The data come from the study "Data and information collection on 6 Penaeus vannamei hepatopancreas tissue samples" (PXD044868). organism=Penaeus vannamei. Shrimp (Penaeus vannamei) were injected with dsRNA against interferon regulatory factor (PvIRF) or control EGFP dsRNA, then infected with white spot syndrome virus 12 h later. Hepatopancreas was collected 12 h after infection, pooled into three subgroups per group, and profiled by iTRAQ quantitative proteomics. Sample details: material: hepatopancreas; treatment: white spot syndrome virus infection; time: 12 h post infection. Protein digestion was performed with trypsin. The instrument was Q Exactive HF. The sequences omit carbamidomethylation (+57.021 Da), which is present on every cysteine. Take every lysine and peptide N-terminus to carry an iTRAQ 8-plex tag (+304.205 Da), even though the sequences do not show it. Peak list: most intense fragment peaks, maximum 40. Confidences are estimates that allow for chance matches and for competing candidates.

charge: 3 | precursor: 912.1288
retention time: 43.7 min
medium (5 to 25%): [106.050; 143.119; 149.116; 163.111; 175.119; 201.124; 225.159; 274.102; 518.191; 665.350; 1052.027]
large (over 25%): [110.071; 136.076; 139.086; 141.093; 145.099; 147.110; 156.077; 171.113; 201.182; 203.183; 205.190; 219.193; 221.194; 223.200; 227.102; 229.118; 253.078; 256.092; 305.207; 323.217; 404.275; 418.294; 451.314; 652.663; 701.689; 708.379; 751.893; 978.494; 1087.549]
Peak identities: y1 +S (106.050), b1 +V (404.275), b7++ (708.379), b8++ +S (751.893), b12++ (978.494), b13++ +F (1052.027), b14++ +A (1087.549), y3-H2O (274.102)
Hits: {"VSDFDKDSPNNQFAVAVEGS": "90%"}
Modified residues: only the fixed ones | Calculated mass: 2733.3707 Da | Precursor mass error: -2.2 ppm | Observed mass: 2733.365 Da | Residues whose order the peaks leave open: S2-D7, P9-Q12, V15-G19